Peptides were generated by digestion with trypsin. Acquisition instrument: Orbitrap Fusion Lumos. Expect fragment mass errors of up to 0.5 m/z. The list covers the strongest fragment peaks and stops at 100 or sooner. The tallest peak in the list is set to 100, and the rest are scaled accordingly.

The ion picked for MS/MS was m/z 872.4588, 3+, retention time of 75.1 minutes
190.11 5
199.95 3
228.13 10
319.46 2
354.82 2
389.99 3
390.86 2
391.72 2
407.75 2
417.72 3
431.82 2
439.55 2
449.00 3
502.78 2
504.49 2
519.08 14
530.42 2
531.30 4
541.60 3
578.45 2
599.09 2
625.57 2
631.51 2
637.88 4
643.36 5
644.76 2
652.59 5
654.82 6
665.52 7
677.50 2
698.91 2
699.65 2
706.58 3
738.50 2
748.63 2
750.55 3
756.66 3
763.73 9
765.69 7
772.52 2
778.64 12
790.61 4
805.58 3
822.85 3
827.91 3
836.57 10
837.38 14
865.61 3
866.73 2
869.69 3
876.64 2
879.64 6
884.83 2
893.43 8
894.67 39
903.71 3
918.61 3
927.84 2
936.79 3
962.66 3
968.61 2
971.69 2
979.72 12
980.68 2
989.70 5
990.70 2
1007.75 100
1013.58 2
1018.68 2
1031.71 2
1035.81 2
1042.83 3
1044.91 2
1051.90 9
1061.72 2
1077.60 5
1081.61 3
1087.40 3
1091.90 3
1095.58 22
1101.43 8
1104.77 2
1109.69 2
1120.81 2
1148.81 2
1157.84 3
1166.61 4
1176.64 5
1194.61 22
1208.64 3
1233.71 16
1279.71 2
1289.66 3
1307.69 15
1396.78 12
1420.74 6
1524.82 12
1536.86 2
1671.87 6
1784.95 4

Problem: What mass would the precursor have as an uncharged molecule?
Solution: First m/z − 1.00728, then × 3: 2614.355 Da.

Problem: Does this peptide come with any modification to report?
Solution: No, nothing to report.

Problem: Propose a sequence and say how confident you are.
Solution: KGPAPSNLEIPEYQFISDDVILLG
ID confidence: high
Also possible: none

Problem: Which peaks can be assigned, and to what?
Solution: 894.67 is b9 | 1007.75 is b10 +I | 1233.71 is b12 +PE | 1396.78 is b13 +Y | 1524.82 is b14 +Q | 1671.87 is b15 +F | 836.57 is b15^2 | 1784.95 is b16 +I | 936.79 is b17^2 +S | 1051.90 is b19^2 +DD | 1157.84 is b21^2 +VI | 989.70 is b10-18 | 979.72 is a10 | 990.70 is b10-18+i

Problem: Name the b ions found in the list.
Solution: b9, b10, b12, b13, b14, b15, b16, b17, b19 and b21.

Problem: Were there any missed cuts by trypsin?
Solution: Number missed: 1, directly after K1.

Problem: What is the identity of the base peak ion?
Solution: That peak, m/z 1007.75, is b10: the first 10 residues (KGPAPSNLEI), charge 1+.

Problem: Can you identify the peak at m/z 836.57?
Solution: m/z 836.57 is assigned as b15^2, that is, the first 15 residues (KGPAPSNLEIPEYQF), charge 2+.